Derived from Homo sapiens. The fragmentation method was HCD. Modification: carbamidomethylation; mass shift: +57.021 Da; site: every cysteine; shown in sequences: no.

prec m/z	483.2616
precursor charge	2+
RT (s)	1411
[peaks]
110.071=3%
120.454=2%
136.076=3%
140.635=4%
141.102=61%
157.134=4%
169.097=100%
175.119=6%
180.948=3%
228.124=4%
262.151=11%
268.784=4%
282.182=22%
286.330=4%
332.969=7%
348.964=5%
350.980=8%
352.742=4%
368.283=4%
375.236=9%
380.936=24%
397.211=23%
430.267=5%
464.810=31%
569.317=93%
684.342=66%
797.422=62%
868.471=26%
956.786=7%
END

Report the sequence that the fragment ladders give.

Precursor m/z 483.2616, charge 2+, neutral mass 964.509 Da.

y series, reading in from the C-terminus, initial value water plus a proton (19.018):
y1 175.119: +156.101 = R
y2 262.151: +87.032 = S
y3 375.236: +113.085 = L/I
y5 569.317: +194.081 = a gap that fits G + H (order open)
y6 684.342: +115.025 = D
y7 797.422: +113.080 = L/I
y8 868.471: +71.049 = A
Whole peptide (MH+) minus the last y ion: 97.04 = P

b series, read from the N-terminus, starting from a proton (1.007):
b2 169.097: +168.090 = a gap that fits A + P (order open)
b3 282.182: +113.085 = L/I
b4 397.211: +115.029 = D

What the steps support is PALD[194.081]LSR; they leave the rest open. Leu and Ile weigh the same, so both are written L.

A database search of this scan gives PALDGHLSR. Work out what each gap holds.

GH weighs 194.080, for the gap of 194.081.
Calculated mass 964.509 Da; observed 964.509 Da.

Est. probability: 99%
Identified fragments: 110.071 -> imm(H), 141.102 -> a2, 169.097 -> b2, 175.119 -> y1, 262.151 -> y2, 282.182 -> b3, 375.236 -> y3, 397.211 -> b4, 569.317 -> y5, 684.342 -> y6, 797.422 -> y7, 868.471 -> y8